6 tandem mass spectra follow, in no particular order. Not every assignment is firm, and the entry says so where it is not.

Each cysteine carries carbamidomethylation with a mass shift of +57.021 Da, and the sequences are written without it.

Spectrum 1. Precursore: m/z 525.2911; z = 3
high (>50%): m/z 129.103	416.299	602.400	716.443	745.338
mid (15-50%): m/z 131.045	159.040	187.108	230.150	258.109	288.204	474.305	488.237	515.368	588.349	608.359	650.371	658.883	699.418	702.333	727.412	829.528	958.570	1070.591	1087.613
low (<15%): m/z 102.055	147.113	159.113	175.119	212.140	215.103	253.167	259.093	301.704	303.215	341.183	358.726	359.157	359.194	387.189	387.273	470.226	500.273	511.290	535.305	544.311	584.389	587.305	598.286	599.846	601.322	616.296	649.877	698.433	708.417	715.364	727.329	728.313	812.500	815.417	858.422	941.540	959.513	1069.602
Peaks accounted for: 102.055 [immonium E]; 129.103 [y1-H2O]; 147.113 [y1]; 159.113 [int(SV-CO)]; 187.108 [int(SV)]; 212.140 [int(TK-H2O)]; 230.150 [int(TK)]; 259.093 [int(EE)]; 301.704 [y5^2]; 303.215 [y2]; 341.183 [int(TKE-H2O)]; 358.726 [y6^2]; 359.194 [int(TKE)]; 387.189 [int(KEE)]; 416.299 [y3]; 488.237 [int(TKEE)]; 500.273 [int(KEEI)]; 515.368 [y4]; 535.305 [y9-H2O^2]; 544.311 [y9^2]; 584.389 [y5-H2O]; 599.846 [y10-NH3^2]; 602.400 [y5]; 608.359 [y10^2]; 649.877 [y11-H2O^2]; 650.371 [y11-NH3^2]; 658.883 [y11^2]; 698.433 [y6-H2O]; 699.418 [y6-NH3]; 708.417 [y12^2]; 716.443 [y6]; 812.500 [y7-NH3]; 829.528 [y7]; 941.540 [y8-NH3]; 958.570 [y8]; 1069.602 [y9-H2O]; 1070.591 [y9-NH3]; 1087.613 [y9]
Sequence: [Acetyl]-DVTKEEINSVLRK picked at isotope +1
Probability: 99%
PTMs: acetylation on the N-terminus; Observed mass: 1572.851 Da (M+1 peak)

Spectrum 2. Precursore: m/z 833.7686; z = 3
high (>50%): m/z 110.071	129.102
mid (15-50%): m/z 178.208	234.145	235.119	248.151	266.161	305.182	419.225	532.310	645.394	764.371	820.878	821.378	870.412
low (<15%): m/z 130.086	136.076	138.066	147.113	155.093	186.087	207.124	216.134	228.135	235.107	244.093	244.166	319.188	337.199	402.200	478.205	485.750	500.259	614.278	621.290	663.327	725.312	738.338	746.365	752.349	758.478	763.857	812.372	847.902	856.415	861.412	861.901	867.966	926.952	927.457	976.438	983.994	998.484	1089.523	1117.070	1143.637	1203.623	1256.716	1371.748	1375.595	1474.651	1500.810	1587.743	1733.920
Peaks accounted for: no assignments
Sequence: unidentified
Observed mass: 2498.284 Da

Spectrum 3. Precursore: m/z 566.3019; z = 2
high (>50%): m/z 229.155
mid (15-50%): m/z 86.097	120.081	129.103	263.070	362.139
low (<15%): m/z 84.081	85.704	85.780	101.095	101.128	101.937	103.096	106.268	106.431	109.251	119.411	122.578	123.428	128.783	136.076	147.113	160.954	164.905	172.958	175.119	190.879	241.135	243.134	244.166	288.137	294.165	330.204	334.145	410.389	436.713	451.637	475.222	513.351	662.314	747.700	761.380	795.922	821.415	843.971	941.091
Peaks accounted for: 86.097 [immonium L/I]; 229.155 [y2]; 263.070 [b2]; 330.204 [y3]; 334.145 [a3]; 362.139 [b3]; 475.222 [b4]
Sequence: DM[Oxidation]VLLDVTPL
Probability: 99%
PTMs: oxidation on M2; Precursor error: -0.1 ppm; Observed mass: 1130.589 Da

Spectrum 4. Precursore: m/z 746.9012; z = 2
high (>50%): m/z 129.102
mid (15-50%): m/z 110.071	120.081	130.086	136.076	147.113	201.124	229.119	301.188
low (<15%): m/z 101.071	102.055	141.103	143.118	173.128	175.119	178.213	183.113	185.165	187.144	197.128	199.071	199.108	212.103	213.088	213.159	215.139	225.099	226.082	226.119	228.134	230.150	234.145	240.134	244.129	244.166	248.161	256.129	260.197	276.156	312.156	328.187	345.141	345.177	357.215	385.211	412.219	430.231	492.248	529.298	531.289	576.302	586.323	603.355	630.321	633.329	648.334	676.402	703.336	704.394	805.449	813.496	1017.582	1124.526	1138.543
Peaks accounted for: no assignments
Sequence: unidentified
Observed mass: 1491.788 Da

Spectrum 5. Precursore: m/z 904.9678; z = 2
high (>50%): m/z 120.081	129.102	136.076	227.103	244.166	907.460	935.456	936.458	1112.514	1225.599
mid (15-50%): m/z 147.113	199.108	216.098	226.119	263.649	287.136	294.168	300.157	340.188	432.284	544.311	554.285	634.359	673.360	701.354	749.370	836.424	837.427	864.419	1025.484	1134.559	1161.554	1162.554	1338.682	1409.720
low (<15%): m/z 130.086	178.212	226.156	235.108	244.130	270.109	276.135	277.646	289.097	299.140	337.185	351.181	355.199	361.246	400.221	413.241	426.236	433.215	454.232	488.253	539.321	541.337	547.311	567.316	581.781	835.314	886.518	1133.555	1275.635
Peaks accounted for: no assignments
Sequence: unidentified
Observed mass: 1807.921 Da

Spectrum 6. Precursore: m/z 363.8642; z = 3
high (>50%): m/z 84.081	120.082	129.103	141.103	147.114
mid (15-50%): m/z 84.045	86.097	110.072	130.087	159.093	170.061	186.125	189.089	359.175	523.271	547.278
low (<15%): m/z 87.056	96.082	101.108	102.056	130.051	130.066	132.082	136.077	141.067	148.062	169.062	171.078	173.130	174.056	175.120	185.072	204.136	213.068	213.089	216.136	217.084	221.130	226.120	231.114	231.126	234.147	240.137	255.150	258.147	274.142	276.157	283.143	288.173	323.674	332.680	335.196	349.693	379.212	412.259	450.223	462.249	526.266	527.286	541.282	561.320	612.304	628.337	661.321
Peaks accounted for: 84.045 [immonium E-H2O]; 84.081 [immonium K-NH3]; 86.097 [immonium L/I]; 101.108 [a1]; 102.056 [immonium E]; 129.103 [y1-H2O]; 130.087 [y1-NH3]; 147.114 [y1]; 216.136 [y2-H2O]; 234.147 [y2]; 240.137 [b2-H2O]; 258.147 [b2]; 628.337 [b5]
Sequence: KELQELN[Deamidated]SK
Probability: 98%
PTMs: deamidation on N7; Precursor error: -0.5 ppm; Observed mass: 1088.571 Da

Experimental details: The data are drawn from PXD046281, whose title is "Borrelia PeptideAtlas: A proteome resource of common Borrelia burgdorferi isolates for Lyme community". The sample is from Borreliella burgdorferi. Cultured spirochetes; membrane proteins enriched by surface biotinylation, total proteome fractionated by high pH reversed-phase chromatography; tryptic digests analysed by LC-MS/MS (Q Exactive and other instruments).